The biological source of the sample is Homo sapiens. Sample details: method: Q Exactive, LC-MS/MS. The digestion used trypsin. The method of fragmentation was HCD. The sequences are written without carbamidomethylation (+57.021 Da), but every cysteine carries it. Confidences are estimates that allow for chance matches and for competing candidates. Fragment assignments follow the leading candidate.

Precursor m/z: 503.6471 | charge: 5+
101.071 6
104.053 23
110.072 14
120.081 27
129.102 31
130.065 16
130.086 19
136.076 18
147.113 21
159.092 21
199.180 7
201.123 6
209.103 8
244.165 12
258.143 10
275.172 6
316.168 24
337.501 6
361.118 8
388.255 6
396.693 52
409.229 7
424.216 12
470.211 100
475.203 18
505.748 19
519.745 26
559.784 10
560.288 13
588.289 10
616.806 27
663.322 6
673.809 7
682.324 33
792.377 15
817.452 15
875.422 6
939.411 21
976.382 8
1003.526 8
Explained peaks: y1 = 147.113, y2 = 275.172, y3 = 388.255, y7 = 817.452, y7^2 = 409.229, y8 = 1003.526, y9^2 = 559.784, y10^2 = 616.806, y11^2 = 682.324, b2 = 209.103, b4 = 475.203, b5 = 588.289, b7 = 792.377, b7^2 = 396.693, b8 = 939.411, b8^2 = 470.211, b9^2 = 519.745, y1-18 = 129.102, y1-17 = 130.086, y2-17 = 258.143, y11-17^2 = 673.809, MND internal = 361.118, immonium Q = 101.071, immonium M = 104.053, immonium H = 110.072, immonium F = 120.081, immonium W = 159.092, y9^2 M+1 = 560.288
Putative peptide: AHEHIFGM[+15.9949]VLMNDWSARDIQK (near certain)
Elemental formula: C110H168N32O32S2 | Calculated mass: 2513.1944 Da | Error: +1.9 ppm | Share of listed intensity explained: 80% | Bond coverage: 14 of 20 | Protein: Fumarylacetoacetase (FAH, P16930) | Neutral mass: 2513.199 Da | Residues whose order the peaks leave open: A1-H2, E3-H4, F6-G7, S15-D18